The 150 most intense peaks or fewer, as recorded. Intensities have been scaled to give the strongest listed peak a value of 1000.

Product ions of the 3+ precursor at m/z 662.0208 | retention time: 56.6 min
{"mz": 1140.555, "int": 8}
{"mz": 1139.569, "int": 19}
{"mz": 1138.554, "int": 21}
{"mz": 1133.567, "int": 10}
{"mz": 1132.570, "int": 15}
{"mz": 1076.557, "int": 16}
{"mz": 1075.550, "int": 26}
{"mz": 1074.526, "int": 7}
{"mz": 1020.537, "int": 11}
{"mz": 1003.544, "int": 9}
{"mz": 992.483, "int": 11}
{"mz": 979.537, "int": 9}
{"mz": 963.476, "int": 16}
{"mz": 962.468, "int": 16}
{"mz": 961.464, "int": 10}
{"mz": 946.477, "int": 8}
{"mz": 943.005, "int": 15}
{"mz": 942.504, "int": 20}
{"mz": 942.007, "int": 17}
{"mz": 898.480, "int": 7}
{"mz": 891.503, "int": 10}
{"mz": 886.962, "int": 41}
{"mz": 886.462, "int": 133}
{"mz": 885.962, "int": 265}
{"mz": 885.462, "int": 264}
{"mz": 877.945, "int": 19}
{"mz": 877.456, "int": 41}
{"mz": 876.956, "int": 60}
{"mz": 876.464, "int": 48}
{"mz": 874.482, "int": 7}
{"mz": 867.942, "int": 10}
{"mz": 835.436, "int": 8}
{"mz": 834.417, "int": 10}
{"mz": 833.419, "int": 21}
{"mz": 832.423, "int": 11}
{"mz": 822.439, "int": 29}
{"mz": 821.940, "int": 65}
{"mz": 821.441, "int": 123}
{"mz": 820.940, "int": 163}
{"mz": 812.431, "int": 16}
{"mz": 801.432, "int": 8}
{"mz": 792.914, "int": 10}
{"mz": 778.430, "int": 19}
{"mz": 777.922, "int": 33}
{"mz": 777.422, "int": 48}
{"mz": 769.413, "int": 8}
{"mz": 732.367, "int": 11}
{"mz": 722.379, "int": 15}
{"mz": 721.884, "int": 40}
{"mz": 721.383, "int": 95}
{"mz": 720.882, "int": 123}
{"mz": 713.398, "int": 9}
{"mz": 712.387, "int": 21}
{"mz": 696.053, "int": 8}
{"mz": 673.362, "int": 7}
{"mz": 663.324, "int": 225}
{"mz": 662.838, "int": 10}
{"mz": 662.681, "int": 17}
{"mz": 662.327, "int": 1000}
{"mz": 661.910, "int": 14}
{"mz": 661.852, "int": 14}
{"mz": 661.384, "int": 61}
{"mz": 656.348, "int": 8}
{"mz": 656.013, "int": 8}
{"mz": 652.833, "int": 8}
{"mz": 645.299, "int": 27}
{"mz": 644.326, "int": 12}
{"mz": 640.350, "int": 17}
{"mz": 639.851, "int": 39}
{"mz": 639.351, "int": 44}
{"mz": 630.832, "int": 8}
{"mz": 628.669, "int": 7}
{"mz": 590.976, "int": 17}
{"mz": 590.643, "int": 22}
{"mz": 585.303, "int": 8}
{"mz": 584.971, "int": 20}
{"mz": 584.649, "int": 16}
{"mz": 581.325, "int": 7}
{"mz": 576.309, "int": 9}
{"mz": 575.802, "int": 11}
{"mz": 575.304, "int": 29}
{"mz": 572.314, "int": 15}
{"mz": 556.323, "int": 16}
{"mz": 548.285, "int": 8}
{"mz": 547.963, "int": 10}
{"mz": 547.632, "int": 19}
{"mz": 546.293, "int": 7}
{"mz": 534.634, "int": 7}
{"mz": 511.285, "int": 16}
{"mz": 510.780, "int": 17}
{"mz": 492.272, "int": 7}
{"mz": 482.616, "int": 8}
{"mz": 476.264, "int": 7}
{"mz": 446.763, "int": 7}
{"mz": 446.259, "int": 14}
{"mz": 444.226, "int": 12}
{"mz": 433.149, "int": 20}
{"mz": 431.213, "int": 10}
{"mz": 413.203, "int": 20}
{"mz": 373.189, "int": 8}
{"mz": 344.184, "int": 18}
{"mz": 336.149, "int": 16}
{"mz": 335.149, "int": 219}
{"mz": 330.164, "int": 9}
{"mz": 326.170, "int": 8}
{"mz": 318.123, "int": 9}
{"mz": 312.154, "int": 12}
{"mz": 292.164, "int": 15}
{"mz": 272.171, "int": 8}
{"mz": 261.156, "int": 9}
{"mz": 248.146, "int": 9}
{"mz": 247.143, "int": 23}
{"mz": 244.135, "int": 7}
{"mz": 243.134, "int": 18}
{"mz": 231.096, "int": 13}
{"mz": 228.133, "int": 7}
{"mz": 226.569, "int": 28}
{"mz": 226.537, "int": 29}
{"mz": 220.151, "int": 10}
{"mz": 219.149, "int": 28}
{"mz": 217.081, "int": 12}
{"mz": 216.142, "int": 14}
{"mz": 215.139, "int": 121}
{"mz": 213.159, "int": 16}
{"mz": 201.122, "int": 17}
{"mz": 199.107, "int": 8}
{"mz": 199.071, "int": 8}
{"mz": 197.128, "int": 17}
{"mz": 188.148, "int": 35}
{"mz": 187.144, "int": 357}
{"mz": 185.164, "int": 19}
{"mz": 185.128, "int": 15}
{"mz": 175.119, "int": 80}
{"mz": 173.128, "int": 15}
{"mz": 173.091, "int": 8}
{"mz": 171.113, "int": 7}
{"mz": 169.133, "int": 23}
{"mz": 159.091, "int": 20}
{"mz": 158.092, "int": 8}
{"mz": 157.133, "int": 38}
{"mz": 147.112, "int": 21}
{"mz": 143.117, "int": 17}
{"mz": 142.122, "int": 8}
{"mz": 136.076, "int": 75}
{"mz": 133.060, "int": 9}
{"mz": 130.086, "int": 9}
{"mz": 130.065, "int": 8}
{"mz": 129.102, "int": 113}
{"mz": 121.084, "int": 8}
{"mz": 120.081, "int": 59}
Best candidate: TLESIYKEEGNIIYRR (almost certain, 99%)
Modified residues: none; Elemental formula: C88H142N24O28; Calculated mass: 1983.0425 Da; Error: -1.0 ppm; Backbone bonds with an ion: 10 of 15; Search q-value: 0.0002; Source protein: Cyclic nucleotide-binding protein (Ferpe_1629, H9UDU5); Residues: 212-227; Taxon: Fervidobacterium pennivorans; Order not shown by the fragments: G10-R15
Annotation: 175.119 = y1, 891.503 = y7, 446.259 = y7^2, 510.780 = y8^2, 575.304 = y9^2, 639.351 = y10^2, 720.882 = y11^2, 777.422 = y12^2, 820.940 = y13^2, 547.632 = y13^3, 885.462 = y14^2, 590.643 = y14^3, 942.007 = y15^2, 215.139 = b2, 344.184 = b3, 431.213 = b4, 158.092 = y1-NH3, 874.482 = y7-NH3, 630.832 = y10-NH3^2, 812.431 = y13-NH3^2, 876.464 = y14-H2O^2, 876.956 = y14-NH3^2, 197.128 = b2-H2O, 326.170 = b3-H2O, 413.203 = b4-H2O, 946.477 = b8-H2O, 187.144 = a2, 656.013 = precursor-H2O^3, 173.128 = internal-SI-CO, 199.071 = internal-ES-H2O, 201.122 = internal-SI, 217.081 = internal-ES, 228.133 = internal-NI, 243.134 = internal-LE, 292.164 = internal-YK, 312.154 = internal-LES-H2O, 330.164 = internal-LES, 136.076 = imm. Y, 188.148 = a2+i, 216.142 = b2+i, 244.135 = internal-LE+i, 446.763 = y7^2+i, 511.285 = y8^2+i, 547.963 = y13^3+i, 575.802 = y9^2+i, 576.309 = y9^2+2i, 590.976 = y14^3+i, 639.851 = y10^2+i, 640.350 = y10^2+2i, 656.348 = precursor-H2O^3+i, 721.383 = y11^2+i, 721.884 = y11^2+2i, 722.379 = y11^2+3i, 777.922 = y12^2+i, 821.441 = y13^2+i, 821.940 = y13^2+2i, 822.439 = y13^2+3i, 877.456 = y14-NH3^2+i, 885.962 = y14^2+i, 886.462 = y14^2+2i, 886.962 = y14^2+3i, 942.504 = y15^2+i, 943.005 = y15^2+2i

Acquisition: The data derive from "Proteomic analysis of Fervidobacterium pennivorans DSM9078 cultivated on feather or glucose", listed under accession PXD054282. The sample originates from Fervidobacterium pennivorans DSM 9078. Sample details: strain: DSM 9078; genome: CP003260. Proteins were digested with trypsin. Recorded on Orbitrap Exploris 480.